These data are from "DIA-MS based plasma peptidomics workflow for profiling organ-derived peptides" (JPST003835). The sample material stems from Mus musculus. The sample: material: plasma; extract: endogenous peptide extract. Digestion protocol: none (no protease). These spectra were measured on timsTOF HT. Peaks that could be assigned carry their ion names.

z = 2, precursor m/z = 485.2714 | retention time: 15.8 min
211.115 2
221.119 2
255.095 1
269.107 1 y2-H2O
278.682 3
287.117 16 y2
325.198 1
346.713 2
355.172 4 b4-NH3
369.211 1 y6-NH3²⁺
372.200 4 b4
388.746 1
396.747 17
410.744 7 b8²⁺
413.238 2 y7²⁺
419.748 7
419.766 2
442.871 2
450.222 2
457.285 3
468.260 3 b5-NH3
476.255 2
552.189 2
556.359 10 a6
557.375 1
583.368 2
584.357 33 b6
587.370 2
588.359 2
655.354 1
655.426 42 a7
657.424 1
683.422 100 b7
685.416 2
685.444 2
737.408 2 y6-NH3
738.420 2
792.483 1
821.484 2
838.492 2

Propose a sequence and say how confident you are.
  SGARIVVHM - 99%

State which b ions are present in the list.
b4, b6, b7 and b8.

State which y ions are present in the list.
y2 and y7.

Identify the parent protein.
Acetyl-CoA acetyltransferase, mitochondrial (Acat1, Q8QZT1), residues 387 to 395.

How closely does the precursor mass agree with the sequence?
The calculated m/z is 485.2686, so the error is +5.8 ppm.